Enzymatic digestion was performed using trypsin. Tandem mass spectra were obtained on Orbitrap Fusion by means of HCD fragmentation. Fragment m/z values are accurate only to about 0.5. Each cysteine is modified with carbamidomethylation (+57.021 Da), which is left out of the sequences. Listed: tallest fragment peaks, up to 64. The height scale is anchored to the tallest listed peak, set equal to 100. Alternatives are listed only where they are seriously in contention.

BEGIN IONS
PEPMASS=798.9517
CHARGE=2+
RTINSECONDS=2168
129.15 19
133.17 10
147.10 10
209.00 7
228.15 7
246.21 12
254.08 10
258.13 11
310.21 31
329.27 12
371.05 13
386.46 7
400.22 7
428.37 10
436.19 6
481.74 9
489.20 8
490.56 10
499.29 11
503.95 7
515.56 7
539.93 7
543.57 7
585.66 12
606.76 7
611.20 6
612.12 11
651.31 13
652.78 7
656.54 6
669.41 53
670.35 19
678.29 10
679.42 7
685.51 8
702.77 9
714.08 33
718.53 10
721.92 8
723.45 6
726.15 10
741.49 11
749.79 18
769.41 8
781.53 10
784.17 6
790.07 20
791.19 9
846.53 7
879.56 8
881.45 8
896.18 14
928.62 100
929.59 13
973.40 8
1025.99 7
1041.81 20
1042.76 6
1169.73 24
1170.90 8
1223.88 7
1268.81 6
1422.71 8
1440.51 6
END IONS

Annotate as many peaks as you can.
928.62: y8
669.41: b7
714.08: y13++
1169.73: y10
1041.81: y9
790.07: parent-H2O++
129.15: y1-H2O
670.35: b7 isotope
749.79: y14++
929.59: y8 isotope
246.21: y2
585.66: y10++
428.37: b5
726.15: b14++
718.53: y6
147.10: y1
1170.90: y10 isotope
489.20: y4
879.56: b9
228.15: y2-H2O
400.22: a5
1223.88: b12
1042.76: y9 isotope

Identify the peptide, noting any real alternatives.
VAAGEKLPLTQDQVK
Match confidence: 0.99
Other candidates: none close

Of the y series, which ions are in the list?
y1, y2, y4, y6, y8, y9, y10, y13 and y14.

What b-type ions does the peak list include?
b5, b7, b9, b12 and b14.

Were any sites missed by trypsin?
n = 1; after K6.